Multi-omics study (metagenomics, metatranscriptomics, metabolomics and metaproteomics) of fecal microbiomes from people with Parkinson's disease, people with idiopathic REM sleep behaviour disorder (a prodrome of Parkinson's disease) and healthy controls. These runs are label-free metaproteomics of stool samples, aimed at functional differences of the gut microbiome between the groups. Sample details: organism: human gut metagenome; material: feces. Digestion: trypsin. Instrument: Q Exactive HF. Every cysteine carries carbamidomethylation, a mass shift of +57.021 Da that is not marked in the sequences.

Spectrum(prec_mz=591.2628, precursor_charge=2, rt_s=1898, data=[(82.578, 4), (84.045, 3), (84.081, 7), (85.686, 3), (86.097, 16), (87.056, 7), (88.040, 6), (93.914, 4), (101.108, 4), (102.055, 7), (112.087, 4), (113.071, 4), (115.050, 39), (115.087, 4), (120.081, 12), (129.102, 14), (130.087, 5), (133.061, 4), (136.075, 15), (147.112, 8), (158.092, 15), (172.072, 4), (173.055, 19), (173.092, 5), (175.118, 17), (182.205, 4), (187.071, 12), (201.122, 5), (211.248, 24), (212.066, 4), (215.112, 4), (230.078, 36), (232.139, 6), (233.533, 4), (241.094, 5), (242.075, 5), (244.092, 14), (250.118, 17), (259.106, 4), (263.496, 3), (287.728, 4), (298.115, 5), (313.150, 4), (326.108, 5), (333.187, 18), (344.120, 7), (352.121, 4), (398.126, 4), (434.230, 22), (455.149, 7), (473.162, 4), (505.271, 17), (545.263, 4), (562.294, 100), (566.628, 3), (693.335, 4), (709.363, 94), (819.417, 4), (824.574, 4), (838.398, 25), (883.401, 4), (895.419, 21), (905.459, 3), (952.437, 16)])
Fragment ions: y1 = 175.118 | y2 = 232.139 | y3 = 333.187 | y4 = 434.230 | y5 = 505.271 | y6 = 562.294 | y7 = 709.363 | y8 = 838.398 | y9 = 895.419 | y10 = 952.437 | b2 = 115.050 | b3 = 230.078 | b5 = 344.120 | b6 = 473.162 | y1-NH3 = 158.092 | y2-NH3 = 215.112 | y6-NH3 = 545.263 | b3-H2O = 212.066 | b5-H2O = 326.108 | b6-H2O = 455.149 | a2 = 87.056 | int(GD) = 173.055 | int(AT) = 173.092 | int(GE) = 187.071 | int(GGE) = 244.092 | imm E-H2O = 84.045 | imm D = 88.040 | imm E = 102.055 | imm R-NH3 = 112.087 | imm F = 120.081
Peptide candidates:
1. GGDGGEFGATTGR (0.99)
Modified residues: none
Mass error: +0.1 ppm
Explained intensity: 73%
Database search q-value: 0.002
Neutral mass: 1180.511 Da
Residues whose order the peaks leave open: none